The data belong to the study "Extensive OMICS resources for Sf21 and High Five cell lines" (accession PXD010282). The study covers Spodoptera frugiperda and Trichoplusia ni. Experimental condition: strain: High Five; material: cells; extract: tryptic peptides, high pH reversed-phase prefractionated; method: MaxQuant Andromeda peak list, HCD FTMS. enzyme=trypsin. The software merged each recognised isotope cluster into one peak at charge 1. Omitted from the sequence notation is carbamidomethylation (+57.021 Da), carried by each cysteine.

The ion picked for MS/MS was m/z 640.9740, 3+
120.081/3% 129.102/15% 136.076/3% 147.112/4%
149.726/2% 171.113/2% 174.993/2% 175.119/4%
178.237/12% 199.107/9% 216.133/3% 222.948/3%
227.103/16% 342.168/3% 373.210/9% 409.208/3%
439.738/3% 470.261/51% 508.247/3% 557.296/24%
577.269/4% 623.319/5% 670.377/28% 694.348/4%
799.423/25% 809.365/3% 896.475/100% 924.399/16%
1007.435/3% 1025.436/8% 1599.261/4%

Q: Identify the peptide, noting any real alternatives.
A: SKYESVDDTPEISPPEK
Confidence in the match: 0.99
Other possibilities: none

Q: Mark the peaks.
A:
m/z 129.102: y1-H2O
m/z 136.076: imm Y
m/z 147.112: y1
m/z 199.107: b2-NH3
m/z 216.133: b2
m/z 227.103: internal PE
m/z 373.210: y3
m/z 439.738: y8-H2O(2+)
m/z 470.261: y4
m/z 508.247: b4
m/z 557.296: y5
m/z 577.269: b5-H2O
m/z 670.377: y6
m/z 694.348: b6
m/z 799.423: y7
m/z 809.365: b7
m/z 896.475: y8
m/z 924.399: b8
m/z 1007.435: b9-H2O
m/z 1025.436: b9